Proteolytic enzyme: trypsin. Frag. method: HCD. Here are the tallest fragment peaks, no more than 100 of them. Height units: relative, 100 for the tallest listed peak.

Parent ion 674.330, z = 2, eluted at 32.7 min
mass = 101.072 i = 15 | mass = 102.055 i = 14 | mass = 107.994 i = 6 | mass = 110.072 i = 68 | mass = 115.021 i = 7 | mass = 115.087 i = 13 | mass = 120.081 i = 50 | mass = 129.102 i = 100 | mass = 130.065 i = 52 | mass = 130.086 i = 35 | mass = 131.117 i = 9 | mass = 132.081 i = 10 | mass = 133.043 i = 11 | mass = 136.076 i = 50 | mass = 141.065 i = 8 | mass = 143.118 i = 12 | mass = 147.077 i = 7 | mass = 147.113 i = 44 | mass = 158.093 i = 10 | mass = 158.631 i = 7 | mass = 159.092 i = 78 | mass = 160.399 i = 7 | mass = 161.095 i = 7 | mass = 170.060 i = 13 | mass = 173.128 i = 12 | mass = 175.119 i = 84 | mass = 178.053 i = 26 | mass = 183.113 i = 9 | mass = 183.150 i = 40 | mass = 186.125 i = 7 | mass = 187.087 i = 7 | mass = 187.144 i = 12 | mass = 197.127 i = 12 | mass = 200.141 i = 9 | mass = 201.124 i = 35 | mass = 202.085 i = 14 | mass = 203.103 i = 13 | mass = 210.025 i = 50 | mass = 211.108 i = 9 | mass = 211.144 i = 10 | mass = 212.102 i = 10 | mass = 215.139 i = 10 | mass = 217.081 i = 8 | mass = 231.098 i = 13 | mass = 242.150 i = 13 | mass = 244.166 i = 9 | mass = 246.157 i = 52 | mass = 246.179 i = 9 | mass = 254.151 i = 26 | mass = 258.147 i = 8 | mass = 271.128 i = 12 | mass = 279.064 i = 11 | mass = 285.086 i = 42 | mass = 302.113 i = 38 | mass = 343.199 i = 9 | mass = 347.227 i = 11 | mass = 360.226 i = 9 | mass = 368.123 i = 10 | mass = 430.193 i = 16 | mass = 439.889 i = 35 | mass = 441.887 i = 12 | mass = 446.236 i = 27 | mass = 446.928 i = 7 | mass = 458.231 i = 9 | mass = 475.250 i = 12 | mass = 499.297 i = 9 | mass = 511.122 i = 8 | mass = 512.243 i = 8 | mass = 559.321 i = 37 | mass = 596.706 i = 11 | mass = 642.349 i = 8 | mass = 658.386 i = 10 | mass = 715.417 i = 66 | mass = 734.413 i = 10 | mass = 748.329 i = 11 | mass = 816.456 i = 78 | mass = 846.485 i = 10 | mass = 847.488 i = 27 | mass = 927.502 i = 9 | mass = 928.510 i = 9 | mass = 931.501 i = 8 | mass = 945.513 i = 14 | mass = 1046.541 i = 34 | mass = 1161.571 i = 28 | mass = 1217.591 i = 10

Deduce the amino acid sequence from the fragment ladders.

The uncharged mass of the precursor at m/z 674.330 (2+) is 1346.645 Da.

y ions: C-terminus first, starting mass water plus a proton (19.018):
y1 175.119: +156.101 = R
y2 246.157: +71.038 = A
y4 446.236: +200.079 = tentatively A + E, order unknown
y5 559.321: +113.085 = L/I
y6 658.386: +99.065 = V
y7 715.417: +57.031 = G
y8 816.456: +101.039 = T
y9 945.513: +129.057 = possibly E
y10 1046.541: +101.028 = T
y11 1161.571: +115.030 = D
Step from the final y ion to the whole peptide (MH+): 186.08 = W

That gives WDT<gap 129.057>TGVL<gap 200.079>AR; these steps do not settle the rest. Mass does not tell L from I, so L stands for either.

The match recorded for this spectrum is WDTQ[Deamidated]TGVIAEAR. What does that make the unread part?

Gap 129.057 -> Q[Deamidated] (129.043)
Gap 200.079 -> AE (200.080)
Total: 1346.647 Da calculated, 1346.645 Da from the precursor.

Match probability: 0.99
Fragment ions: 102.055 is immonium E; 158.093 is y1-NH3; 159.092 is immonium W; 175.119 is y1; 246.157 is y2; 258.147 is int. TGV; 302.113 is b2; 446.236 is y4; 559.321 is y5; 658.386 is y6; 715.417 is y7; 816.456 is y8; 927.502 is y9-H2O; 928.510 is y9-H2O iso1; 945.513 is y9; 1046.541 is y10; 1161.571 is y11